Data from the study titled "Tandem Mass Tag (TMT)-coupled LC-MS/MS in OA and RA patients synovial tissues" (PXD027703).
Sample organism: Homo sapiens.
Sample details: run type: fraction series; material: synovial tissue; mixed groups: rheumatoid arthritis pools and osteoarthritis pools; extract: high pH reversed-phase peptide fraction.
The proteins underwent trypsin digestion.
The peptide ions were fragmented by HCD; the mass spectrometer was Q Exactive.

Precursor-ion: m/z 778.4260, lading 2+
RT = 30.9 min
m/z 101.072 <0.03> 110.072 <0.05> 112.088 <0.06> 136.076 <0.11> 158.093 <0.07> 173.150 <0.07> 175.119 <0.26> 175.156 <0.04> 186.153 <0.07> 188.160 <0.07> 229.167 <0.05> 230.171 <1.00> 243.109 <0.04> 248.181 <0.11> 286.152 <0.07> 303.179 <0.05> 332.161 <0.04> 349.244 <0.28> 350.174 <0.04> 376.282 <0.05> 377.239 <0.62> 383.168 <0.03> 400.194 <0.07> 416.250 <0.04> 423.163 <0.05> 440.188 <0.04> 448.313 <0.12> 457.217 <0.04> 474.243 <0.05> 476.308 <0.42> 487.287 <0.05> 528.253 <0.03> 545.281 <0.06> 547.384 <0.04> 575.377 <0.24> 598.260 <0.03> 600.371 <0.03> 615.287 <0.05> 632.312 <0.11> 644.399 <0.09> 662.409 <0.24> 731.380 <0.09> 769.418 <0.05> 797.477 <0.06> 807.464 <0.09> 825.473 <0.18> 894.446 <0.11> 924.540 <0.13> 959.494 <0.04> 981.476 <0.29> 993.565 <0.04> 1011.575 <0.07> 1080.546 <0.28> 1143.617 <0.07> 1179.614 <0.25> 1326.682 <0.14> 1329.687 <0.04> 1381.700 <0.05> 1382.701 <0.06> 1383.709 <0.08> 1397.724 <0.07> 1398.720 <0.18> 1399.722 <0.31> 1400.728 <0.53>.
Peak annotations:
101.072 → imm(Q)
112.088 → imm(R-NH3)
136.076 → imm(Y)
158.093 → y1-NH3+
175.119 → y1+
230.171 → tag ion
243.109 → int NQ
286.152 → y2-NH3+
303.179 → y2+
332.161 → int VSY-H2O
349.244 → a1+
350.174 → int VSY
377.239 → b1+
400.194 → y3-NH3+
448.313 → a2+
457.217 → y4-NH3+
474.243 → y4+
476.308 → b2+
528.253 → y5-NH3+
545.281 → y5+
547.384 → a3+
575.377 → b3+
615.287 → y6-NH3+
632.312 → y6+
644.399 → b4-H2O+
662.409 → b4+
731.380 → y7+
769.418 → precursor-H2O++
797.477 → a5+
807.464 → b5-H2O+
825.473 → b5+
894.446 → y8+
924.540 → b6+
981.476 → y9+
993.565 → b7-H2O+
1011.575 → b7+
1080.546 → y10+
1179.614 → y11+
Candidate peptides:
* (tmt)-FVVSYVSAGNQR | 0.99
Mods: a TMT 6/10/11-plex tag on the N-terminus | Chemical formula: C67[13C]4H111N18[15N]O20 | Error: +1.1 ppm | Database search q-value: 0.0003 | Taxon: Homo sapiens | Neutral mass: 1554.837 Da